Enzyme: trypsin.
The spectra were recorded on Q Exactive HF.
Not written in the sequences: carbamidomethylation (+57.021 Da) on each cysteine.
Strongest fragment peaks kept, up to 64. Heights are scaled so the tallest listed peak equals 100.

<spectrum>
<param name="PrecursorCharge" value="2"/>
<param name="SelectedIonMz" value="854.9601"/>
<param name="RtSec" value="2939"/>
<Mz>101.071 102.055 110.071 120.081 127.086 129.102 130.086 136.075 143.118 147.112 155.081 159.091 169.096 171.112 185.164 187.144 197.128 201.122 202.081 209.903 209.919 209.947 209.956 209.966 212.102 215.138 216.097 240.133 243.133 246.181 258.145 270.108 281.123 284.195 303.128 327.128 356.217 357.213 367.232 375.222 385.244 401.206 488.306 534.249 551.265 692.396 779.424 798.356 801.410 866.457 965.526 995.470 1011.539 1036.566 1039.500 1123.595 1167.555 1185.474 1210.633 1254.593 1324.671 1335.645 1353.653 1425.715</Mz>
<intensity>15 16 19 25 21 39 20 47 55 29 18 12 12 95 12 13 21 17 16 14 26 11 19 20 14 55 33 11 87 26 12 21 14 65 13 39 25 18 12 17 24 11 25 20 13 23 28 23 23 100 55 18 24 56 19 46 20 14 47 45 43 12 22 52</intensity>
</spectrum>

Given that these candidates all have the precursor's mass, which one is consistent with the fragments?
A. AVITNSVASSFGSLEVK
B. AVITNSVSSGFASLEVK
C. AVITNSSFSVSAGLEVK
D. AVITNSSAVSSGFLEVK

Answer: D (AVITNSSAVSSGFLEVK). Matching b and y ions: 13 for A, 11 for B, 12 for C and 16 for D.

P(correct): 99%
Annotated peaks: 102.06 [E immonium], 120.08 [F immonium], 129.10 [y1-H2O], 130.09 [y1-NH3], 143.12 [a2], 147.11 [y1], 171.11 [b2], 187.14 [internal IT-CO], 197.13 [internal IT-H2O], 202.08 [internal NS], 215.14 [internal IT], 216.10 [internal TN], 240.13 [internal SAV-H2O], 243.13 [internal LE], 246.18 [y2], 258.15 [internal SAV], 284.20 [b3], 303.13 [internal TNS], 357.21 [y3-H2O], 367.23 [b4-H2O], 375.22 [y3], 385.24 [b4], 488.31 [y4], 692.40 [y6], 779.42 [y7], 866.46 [y8], 965.53 [y9], 1036.57 [y10], 1123.60 [y11], 1210.63 [y12], 1324.67 [y13], 1425.72 [y14]
Looks chimeric with: GPGDPSNFDDYEEEPLHISSTEK/3 at m/z 855.04, with 155.08 [b2], 212.10 [b3], 327.13 [b4], 551.27 [y5], 801.41 [y7], 1011.54 [y9]